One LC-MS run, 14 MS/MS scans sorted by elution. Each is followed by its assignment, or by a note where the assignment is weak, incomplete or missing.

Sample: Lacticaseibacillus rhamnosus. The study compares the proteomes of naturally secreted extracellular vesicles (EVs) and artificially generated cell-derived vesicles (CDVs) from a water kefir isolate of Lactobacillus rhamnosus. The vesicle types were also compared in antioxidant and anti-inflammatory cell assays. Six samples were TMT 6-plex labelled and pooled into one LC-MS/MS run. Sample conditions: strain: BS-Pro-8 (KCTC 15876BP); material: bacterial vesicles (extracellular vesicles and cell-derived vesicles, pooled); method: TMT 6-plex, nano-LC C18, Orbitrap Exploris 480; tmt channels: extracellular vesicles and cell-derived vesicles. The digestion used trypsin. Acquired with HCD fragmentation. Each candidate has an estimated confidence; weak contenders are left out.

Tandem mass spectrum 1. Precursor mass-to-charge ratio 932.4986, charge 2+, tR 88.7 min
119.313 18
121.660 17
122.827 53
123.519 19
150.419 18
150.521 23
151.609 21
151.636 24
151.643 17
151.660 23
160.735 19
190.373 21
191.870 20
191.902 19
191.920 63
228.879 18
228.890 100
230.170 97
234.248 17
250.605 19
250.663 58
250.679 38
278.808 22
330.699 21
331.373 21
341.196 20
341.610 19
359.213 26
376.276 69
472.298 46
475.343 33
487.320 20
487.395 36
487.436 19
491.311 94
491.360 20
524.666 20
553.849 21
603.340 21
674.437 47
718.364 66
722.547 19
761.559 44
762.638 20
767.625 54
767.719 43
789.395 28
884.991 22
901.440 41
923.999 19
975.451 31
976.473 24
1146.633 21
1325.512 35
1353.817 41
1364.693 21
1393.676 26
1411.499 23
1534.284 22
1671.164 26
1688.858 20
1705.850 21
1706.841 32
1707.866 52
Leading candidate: [+229.1629]-EIMDAAN[+0.9840]NTGAAVK[+229.1629] - high, 85%; alternatively [+229.1629]-EIMDAANN[+0.9840]TGAAVK[+229.1629] - very low, 5%
Interpreted peaks (best match):
ion	m/z
intact tag	230.17
b1+	359.21
y1+	376.28
b2+	472.30
y2+	475.34
b3+	603.34
y5+	674.44
b4+	718.36
b5+	789.40
y10+	1146.63

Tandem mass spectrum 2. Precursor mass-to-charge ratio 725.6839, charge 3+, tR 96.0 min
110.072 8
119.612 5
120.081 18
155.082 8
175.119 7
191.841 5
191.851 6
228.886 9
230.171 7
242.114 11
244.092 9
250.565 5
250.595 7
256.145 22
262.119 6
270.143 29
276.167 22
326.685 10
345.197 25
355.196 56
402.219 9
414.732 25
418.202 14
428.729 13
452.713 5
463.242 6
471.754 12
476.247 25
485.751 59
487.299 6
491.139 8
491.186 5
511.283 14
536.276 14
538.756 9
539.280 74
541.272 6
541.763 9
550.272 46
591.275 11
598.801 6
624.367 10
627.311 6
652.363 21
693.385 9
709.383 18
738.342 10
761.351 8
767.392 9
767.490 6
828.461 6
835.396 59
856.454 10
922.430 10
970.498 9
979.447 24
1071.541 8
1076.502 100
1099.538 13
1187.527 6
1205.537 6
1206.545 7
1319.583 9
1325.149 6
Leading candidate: [+229.1629]-N[+0.9840]GHIGFNEPGSPFDAETR - very high, 99%
Interpreted peaks:
ion	m/z
immonium H	110.07
immonium F	120.08
internal PG	155.08
y1+	175.12
intact tag	230.17
internal PGS	242.11
internal NE	244.09
internal FN	262.12
b3++	270.14
y2+	276.17
b4++	326.69
b1+	345.20
b5++	355.20
b2+	402.22
y7++	418.20
b6++	428.73
y8-H2O++	452.71
y4+	476.25
b7++	485.75
a3+	511.28
y10++	538.76
b3+	539.28
b8-H2O++	541.27
b8-NH3++	541.76
b8++	550.27
y5+	591.28
b9++	598.80
a4+	624.37
b10++	627.31
b4+	652.36
b5+	709.38
y6+	738.34
a6+	828.46
y7+	835.40
b6+	856.45
y8+	922.43
b7+	970.50
y9+	979.45
a8+	1071.54
y10+	1076.50
b8+	1099.54
y11-H2O+	1187.53
y11+	1205.54
y11+ iso1	1206.55
y12+	1319.58

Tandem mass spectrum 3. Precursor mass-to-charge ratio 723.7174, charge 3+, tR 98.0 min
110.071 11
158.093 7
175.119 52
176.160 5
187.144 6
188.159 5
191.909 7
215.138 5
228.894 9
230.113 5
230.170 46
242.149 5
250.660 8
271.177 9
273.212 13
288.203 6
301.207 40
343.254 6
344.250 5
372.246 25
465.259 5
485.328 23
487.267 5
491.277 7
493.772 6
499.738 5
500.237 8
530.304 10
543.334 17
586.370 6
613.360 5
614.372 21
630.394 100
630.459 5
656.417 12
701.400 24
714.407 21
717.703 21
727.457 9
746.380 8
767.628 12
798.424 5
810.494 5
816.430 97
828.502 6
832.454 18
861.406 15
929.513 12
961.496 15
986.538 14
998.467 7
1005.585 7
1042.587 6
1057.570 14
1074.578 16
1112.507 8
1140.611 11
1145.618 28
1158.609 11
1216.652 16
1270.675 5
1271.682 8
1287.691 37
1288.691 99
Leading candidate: [+229.1629]-IAEIATQVNHDTDNIGAR at M+2 - very high, 99%
Interpreted peaks:
ion	m/z
immonium H	110.07
y1-NH3+	158.09
y1+	175.12
intact tag	230.17
b1+	343.25
y9++	499.74
y9++ iso1	500.24
y5+	530.30
b3+	543.33
b4+	656.42
b5+	727.46
y7+	746.38
b6-H2O+	810.49
b6+	828.50
y8+	861.41
b16++	961.50
y9+	998.47
y10+	1112.51

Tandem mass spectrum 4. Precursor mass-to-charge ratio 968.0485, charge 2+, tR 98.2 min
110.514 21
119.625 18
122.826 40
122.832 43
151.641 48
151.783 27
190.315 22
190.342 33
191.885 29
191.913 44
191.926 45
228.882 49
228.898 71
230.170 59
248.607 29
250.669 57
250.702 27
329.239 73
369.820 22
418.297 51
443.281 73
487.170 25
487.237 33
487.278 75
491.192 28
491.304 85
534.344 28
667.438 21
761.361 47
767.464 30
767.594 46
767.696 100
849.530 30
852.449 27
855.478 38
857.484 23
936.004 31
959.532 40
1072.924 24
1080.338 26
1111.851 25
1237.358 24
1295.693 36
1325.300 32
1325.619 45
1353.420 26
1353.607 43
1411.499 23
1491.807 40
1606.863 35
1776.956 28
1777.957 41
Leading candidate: [+229.1629]-VNPVTDETTTLTGK[+229.1629] at M+1 - moderate, 80%
Interpreted peaks:
ion	m/z
intact tag	230.17
b1+	329.24
b2+	443.28
y3+	534.34
y6+	849.53
b6+	855.48
y10+	1295.69
y12+	1491.81

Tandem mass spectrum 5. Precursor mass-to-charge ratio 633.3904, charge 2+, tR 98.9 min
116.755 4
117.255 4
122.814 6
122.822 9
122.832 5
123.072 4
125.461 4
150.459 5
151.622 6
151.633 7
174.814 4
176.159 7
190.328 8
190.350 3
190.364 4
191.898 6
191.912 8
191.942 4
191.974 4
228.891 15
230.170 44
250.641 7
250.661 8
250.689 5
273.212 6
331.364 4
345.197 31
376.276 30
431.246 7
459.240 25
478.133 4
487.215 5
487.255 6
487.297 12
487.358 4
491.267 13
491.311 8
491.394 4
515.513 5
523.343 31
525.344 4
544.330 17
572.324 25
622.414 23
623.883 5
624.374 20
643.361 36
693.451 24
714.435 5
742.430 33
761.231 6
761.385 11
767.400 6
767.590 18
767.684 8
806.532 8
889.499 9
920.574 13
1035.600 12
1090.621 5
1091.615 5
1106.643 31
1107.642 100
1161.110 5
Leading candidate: [+229.1629]-DNLAVFK[+229.1629] at M+1 - very high, 99%
Interpreted peaks:
ion	m/z
intact tag	230.17
b1+	345.20
y1+	376.28
a2+	431.25
b2+	459.24
y2+	523.34
a3+	544.33
b3+	572.32
y3+	622.41
p-H2O++	623.88
p-NH3++	624.37
b4+	643.36
y4+	693.45
a5+	714.44
b5+	742.43
y5+	806.53
b6+	889.50
y6+	920.57

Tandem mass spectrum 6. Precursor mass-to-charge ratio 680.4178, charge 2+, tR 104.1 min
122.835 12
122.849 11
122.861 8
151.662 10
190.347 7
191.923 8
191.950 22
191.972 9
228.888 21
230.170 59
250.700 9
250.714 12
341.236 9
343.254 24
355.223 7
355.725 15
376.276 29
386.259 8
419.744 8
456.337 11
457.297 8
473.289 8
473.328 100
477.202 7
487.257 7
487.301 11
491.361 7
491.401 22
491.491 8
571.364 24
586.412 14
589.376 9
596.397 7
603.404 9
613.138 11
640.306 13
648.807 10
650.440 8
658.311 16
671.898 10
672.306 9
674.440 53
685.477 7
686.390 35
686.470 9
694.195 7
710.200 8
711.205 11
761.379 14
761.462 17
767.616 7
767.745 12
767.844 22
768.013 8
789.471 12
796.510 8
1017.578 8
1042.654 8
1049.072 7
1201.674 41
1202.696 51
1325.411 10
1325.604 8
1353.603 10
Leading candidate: [+229.1629]-LIDN[+0.9840]AGLGK[+229.1629] - very high, 99%
Interpreted peaks:
ion	m/z
intact tag	230.17
b1+	343.25
y1+	376.28
b2+	456.34
b3+	571.36
y4+	603.40
p-NH3++	671.90
y5+	674.44
b4+	686.39
y6+	789.47
y8+	1017.58

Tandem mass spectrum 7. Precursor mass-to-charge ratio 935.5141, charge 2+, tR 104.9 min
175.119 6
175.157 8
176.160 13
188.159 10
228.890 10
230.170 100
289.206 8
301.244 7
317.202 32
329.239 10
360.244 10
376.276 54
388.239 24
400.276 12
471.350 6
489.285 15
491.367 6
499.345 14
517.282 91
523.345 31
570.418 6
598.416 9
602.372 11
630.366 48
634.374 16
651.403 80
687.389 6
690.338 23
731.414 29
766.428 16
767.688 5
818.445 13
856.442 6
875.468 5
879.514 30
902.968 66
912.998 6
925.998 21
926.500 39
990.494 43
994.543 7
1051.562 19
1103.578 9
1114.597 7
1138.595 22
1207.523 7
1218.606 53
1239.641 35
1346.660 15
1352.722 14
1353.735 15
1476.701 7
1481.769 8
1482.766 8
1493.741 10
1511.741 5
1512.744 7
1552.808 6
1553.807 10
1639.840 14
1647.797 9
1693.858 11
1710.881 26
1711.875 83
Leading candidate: [+229.1629]-SAEITSGDLDQFK[+229.1629] at M+1 - high, 90%
Interpreted peaks:
ion	m/z
intact tag	230.17
a1+	289.21
b1+	317.20
a2+	360.24
y1+	376.28
b2+	388.24
a3+	489.29
b3+	517.28
y2+	523.35
a4+	602.37
b4+	630.37
y3-NH3+	634.37
y3+	651.40
b5+	731.41
y4+	766.43
b6+	818.45
b7+	875.47
y5+	879.51
p-H2O++	926.00
p-H2O++ iso1	926.50
b8+	990.49
y6+	994.54
y7+	1051.56
b9+	1103.58
y8+	1138.60
b10+	1218.61
y9+	1239.64
b11+	1346.66
y10+	1352.72
y10+ iso1	1353.74
b12-NH3+	1476.70
y11+	1481.77
y11+ iso1	1482.77
b12+	1493.74
y12+	1552.81
y12+ iso1	1553.81

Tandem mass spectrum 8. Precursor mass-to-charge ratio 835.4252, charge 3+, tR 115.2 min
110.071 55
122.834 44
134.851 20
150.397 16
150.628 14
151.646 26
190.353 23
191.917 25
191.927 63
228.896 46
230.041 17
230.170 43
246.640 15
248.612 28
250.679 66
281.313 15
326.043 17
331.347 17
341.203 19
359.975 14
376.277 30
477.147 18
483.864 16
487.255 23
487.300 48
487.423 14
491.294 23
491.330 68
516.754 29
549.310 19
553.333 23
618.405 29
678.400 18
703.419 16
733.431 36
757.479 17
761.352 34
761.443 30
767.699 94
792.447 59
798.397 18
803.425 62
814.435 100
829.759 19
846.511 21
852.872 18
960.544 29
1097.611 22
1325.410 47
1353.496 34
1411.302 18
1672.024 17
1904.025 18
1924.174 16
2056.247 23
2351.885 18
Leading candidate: [+229.1629]-AAEAM[+15.9949]GAQGFEVHNLDELK[+229.1629] - low, 60%
Interpreted peaks:
ion	m/z
immonium H	110.07
intact tag	230.17
y1+	376.28
y7++	549.31
y3+	618.41
y4+	733.43
p-NH3+++	829.76
y5+	846.51
y6+	960.54
y7+	1097.61

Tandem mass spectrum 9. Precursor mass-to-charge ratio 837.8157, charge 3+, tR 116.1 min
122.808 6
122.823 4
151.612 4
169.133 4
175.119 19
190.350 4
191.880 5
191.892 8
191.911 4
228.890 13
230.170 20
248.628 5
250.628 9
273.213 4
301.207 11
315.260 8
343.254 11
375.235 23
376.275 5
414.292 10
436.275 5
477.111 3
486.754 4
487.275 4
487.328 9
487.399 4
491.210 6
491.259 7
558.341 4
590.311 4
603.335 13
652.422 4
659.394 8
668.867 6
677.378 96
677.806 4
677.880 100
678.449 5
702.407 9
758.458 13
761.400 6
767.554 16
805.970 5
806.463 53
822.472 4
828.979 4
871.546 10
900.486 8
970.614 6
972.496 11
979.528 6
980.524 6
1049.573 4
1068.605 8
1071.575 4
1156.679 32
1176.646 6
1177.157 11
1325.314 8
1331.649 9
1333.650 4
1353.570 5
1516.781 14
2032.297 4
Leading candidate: [+229.1629]-ALGSTVIVADPVTRPELADTVR at M+2 - very high, 99%
Interpreted peaks:
ion	m/z
y1+	175.12
intact tag	230.17
a1+	273.21
b1+	301.21
y3+	375.24
b2+	414.29
b4+	558.34
b5+	659.39
y12-NH3++	668.87
y12++	677.38
y12++ iso1	677.88
b6+	758.46
y14-H2O++	761.40
b7+	871.55
y8+	900.49
b8+	970.61
b10+	1156.68

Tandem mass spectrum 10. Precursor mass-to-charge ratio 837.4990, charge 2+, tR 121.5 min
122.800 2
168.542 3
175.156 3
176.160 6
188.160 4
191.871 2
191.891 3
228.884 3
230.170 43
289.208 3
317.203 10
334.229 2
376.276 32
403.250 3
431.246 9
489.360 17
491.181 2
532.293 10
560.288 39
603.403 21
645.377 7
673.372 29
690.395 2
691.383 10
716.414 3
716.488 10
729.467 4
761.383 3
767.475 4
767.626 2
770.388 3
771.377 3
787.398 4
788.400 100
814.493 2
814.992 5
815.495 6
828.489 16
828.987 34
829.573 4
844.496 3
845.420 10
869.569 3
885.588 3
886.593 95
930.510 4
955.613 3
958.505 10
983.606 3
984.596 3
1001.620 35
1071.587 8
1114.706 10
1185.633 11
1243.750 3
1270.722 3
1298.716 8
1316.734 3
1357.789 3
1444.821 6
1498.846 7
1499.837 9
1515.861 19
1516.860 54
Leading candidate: [+229.1629]-SNELN[+0.9840]GLLNLK[+229.1629] - very high, 99%
Interpreted peaks:
ion	m/z
intact tag	230.17
a1+	289.21
b1+	317.20
y1+	376.28
a2+	403.25
b2+	431.25
y2+	489.36
a3+	532.29
b3+	560.29
y3+	603.40
a4+	645.38
b4+	673.37
y4+	716.49
b5-H2O+	770.39
b5-NH3+	771.38
b5+	788.40
p-H2O++	828.49
p-NH3++	828.99
y5+	829.57
b6+	845.42
y6-NH3+	869.57
y6+	886.59
a7+	930.51
b7+	958.51
y7-NH3+	984.60
y7+	1001.62
b8+	1071.59
y8+	1114.71
b9+	1185.63
y9+	1243.75
a10+	1270.72
b10+	1298.72
y10+	1357.79

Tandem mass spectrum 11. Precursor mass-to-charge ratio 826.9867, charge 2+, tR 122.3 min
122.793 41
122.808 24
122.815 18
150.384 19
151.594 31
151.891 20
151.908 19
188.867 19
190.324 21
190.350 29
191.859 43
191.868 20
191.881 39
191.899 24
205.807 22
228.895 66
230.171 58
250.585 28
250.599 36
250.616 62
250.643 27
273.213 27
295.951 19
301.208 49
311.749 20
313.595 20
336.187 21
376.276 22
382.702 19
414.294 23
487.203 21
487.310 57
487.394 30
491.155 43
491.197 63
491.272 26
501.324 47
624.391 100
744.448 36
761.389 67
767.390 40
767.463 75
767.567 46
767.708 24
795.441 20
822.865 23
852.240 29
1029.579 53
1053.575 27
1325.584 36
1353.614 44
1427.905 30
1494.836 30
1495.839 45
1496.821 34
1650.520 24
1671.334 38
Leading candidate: [+229.1629]-AISVGSLGN[+0.9840]FTK[+229.1629] - high, 90%
Interpreted peaks:
ion	m/z
intact tag	230.17
a1+	273.21
b1+	301.21
y1+	376.28
b2+	414.29
b3+	501.32
y3+	624.39
b6+	744.45
b9+	1029.58
y8+	1053.58

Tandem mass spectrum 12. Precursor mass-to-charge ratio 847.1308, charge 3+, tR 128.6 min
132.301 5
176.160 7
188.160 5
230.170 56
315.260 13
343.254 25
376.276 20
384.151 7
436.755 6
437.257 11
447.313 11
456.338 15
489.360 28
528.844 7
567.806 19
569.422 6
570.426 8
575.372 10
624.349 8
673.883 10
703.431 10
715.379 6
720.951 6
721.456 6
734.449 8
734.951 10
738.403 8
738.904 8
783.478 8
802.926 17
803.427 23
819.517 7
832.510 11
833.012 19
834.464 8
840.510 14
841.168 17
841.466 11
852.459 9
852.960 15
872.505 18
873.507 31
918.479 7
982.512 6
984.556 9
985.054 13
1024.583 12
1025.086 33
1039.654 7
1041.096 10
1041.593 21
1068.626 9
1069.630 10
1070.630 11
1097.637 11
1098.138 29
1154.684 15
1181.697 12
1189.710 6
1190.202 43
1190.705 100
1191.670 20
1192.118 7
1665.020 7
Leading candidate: [+229.1629]-EESSK[+229.1629]DIVEEVMQQAK[+229.1629] at M+2 - high, 90%
Interpreted peaks:
ion	m/z
intact tag	230.17
y1+	376.28
y2+	447.31
b6++	567.81
y3+	575.37
b7++	624.35
b8++	673.88
y4+	703.43
b9++	738.40
b9++ iso1	738.90
b10++	802.93
b10++ iso1	803.43
y5+	834.46
b11++	852.46
b11++ iso1	852.96

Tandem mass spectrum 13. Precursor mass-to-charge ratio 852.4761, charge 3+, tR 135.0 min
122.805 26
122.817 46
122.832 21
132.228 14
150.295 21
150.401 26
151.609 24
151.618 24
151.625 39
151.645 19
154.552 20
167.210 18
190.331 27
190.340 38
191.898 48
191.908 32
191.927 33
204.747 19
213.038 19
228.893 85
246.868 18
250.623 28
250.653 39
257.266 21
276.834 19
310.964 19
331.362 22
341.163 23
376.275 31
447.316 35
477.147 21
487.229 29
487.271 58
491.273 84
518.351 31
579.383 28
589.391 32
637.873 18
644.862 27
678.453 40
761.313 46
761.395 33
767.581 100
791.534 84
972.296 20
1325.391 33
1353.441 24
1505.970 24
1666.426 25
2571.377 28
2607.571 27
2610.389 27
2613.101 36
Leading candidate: [+229.1629]-HVIVLPNN[+0.9840]GNIFM[+15.9949]AAEAAAK[+229.1629] - moderate, 70%; alternatively [+229.1629]-HVIVLPNNGN[+0.9840]IFM[+15.9949]AAEAAAK[+229.1629] - very low, 10%; alternatively [+229.1629]-HVIVLPN[+0.9840]NGNIFM[+15.9949]AAEAAAK[+229.1629] - very low, 10%
Interpreted peaks (best match):
ion	m/z
y1+	376.28
y2+	447.32
y3+	518.35
b3+	579.38
y4+	589.39
b10++	644.86
b4+	678.45
b5+	791.53

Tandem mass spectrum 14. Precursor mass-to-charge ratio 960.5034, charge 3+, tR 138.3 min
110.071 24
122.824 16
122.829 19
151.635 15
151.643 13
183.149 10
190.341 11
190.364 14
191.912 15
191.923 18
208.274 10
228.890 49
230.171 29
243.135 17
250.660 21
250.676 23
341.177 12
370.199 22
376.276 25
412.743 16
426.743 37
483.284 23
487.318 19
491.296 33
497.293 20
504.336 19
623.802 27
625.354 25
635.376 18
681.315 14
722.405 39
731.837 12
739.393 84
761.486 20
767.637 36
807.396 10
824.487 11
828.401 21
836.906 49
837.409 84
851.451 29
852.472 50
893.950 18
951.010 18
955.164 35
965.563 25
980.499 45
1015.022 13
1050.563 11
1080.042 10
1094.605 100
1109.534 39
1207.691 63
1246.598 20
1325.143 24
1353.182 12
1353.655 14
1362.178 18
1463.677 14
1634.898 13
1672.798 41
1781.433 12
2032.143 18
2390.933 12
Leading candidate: [+229.1629]-N[-17.0265]GIQNILEIPLTDHEEESMQK[+229.1629] - moderate, 70%
Interpreted peaks:
ion	m/z
immonium H	110.07
intact tag	230.17
internal LE	243.14
y1+	376.28
b3+	497.29
y2+	504.34
y8++	623.80
b4+	625.35
y3+	635.38
y9++	681.32
y4+	722.41
y10++	731.84
b5+	739.39
a6+	824.49
y12-NH3++	828.40
y12++	836.91
y12++ iso1	837.41
y5+	851.45
b6+	852.47
b7+	965.56
y6+	980.50
b16++	1015.02
b8+	1094.61
y7+	1109.53
b9+	1207.69
y8+	1246.60
y12+	1672.80